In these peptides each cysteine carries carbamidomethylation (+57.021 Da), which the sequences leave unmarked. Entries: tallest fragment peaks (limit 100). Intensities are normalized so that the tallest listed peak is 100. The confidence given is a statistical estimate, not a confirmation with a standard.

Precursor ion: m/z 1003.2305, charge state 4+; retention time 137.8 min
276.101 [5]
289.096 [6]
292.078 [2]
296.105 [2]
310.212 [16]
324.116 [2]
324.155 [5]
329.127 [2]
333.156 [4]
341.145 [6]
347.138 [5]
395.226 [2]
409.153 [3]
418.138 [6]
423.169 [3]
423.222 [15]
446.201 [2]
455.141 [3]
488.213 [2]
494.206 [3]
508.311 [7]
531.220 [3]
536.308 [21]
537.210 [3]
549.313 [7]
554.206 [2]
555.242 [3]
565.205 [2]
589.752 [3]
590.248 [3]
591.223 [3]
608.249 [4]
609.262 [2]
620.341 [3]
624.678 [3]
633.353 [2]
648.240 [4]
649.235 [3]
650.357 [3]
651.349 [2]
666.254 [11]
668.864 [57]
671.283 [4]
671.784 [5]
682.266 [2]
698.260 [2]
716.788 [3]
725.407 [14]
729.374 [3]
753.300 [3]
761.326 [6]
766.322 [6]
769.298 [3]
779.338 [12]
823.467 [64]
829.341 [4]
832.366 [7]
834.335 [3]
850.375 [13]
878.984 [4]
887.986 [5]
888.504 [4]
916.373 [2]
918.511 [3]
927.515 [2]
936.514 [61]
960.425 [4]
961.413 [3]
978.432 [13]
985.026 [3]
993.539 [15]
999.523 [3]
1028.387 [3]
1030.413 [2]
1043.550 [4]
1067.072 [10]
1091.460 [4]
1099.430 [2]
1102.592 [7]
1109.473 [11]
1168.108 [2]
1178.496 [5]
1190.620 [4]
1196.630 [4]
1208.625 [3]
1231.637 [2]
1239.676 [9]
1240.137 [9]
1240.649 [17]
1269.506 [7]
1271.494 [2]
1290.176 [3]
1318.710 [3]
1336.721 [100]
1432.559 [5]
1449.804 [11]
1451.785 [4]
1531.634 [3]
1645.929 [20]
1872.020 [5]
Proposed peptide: TFCQELAQMCYVSGMAFNPEPVLPPVSARPEQVEK
ID confidence: secure, 99%
Alternatives: nothing close
Calculated mass: 4008.8882 Da
Cleavages seen: 22 of 34
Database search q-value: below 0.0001
Neutral mass: 4008.893 Da
Order not fixed by the main ion series: T1-C3, S13-G14, P21-V22, P25-V26, S27-R29, P30-K35
Annotation:
276.101,internal SGM
289.096,internal CQ
292.078,internal MC
310.212,internal PVL
324.155,internal PEP
333.156,internal AFN
341.145,internal NPE
347.138,internal SGMA
409.153,b3
418.138,internal CQE
423.169,internal CYV
423.222,internal PEPV
455.141,internal MCY
488.213,internal FNPE
531.220,internal CQEL
536.308,internal PEPVL
537.210,b4
549.313,y15^3
554.206,internal MCYV
565.205,internal FCQE
620.341,y11^2
624.678,y17^3
648.240,b5-H2O
666.254,b5
668.864,y12^2
725.407,y13^2
729.374,y6
761.326,b6-H2O
779.338,b6
823.467,y15^2
832.366,b7-H2O
850.375,b7
878.984,y16-H2O^2
887.986,y16^2
927.515,y17-H2O^2
936.514,y17^2
960.425,b8-H2O
961.413,b8-NH3
978.432,b8
985.026,y18-NH3^2
993.539,y18^2
1043.550,y9
1067.072,y19^2
1091.460,b9-H2O
1102.592,y20^2
1109.473,b9
1168.108,y21^2
1239.676,y11
1240.137,y23^2
1240.649,y23^2 iso1
1269.506,b10
1318.710,y12-H2O
1336.721,y12
1432.559,b11
1449.804,y13
1531.634,b12
1645.929,y15
1872.020,y17

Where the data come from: Taxonomy: Arabidopsis thaliana. Enzymatic digestion was performed using trypsin. Spectra were acquired on Q Exactive Plus.